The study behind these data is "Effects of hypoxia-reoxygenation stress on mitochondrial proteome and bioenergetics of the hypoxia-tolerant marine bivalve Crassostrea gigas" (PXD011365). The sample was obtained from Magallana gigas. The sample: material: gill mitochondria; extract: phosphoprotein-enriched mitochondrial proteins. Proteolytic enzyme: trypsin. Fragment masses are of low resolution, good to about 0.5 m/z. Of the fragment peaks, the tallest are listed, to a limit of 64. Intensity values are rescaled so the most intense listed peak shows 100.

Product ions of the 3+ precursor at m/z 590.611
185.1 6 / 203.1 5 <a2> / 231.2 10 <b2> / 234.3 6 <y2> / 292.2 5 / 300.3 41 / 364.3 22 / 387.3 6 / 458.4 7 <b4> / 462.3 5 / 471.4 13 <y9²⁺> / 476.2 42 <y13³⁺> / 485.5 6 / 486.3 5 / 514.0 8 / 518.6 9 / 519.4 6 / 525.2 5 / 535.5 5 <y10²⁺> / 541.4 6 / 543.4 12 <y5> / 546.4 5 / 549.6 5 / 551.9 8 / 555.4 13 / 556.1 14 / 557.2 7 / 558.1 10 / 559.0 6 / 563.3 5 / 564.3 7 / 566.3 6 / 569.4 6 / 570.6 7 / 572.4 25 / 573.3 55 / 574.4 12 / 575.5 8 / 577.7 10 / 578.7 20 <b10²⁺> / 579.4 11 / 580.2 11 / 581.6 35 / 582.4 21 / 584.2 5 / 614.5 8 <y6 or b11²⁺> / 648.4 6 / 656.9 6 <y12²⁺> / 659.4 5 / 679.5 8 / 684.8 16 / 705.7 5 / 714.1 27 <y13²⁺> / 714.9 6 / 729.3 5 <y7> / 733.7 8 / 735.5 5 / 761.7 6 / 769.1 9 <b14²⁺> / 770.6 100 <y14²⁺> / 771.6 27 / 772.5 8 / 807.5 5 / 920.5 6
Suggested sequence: TELNQDKPDDAPPDSK [very strong, 99%]
Modified residues: none; Molecular formula: C73H116N20O31; Neutral mass: 1768.811 Da; Order not shown by the fragments: T1-E2, Q5-D6, P8-D9, P12-D14, S15-K16